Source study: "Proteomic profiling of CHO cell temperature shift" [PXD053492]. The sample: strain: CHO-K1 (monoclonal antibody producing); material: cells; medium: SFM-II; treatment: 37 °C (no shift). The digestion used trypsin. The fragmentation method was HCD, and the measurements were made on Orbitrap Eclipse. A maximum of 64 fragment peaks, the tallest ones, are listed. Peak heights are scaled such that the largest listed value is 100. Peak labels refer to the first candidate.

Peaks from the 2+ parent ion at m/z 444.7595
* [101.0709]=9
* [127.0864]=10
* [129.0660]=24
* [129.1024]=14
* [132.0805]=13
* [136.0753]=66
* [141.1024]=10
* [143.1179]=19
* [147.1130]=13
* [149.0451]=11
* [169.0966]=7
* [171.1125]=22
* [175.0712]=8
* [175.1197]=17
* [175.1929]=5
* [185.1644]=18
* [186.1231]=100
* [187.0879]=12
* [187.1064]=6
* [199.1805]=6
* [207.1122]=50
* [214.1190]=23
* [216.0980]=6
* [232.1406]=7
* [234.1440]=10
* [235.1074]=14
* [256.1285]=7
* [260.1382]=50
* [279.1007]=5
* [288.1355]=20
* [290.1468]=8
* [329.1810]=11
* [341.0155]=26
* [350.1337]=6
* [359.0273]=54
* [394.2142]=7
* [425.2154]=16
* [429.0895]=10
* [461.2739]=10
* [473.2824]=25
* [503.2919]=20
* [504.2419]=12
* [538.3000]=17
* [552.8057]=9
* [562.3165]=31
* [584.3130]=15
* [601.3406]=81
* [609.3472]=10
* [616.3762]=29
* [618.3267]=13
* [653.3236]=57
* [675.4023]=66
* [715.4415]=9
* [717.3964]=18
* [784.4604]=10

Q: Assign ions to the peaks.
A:
m/z 129.1024: y1-18
m/z 147.1130: y1
m/z 186.1231: a2
m/z 214.1190: b2
m/z 234.1440: y2
m/z 329.1810: int. ITN
m/z 461.2739: y4
m/z 562.3165: y5
m/z 675.4023: y6

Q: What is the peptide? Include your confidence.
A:
  NVITNLSK (prob. 98%)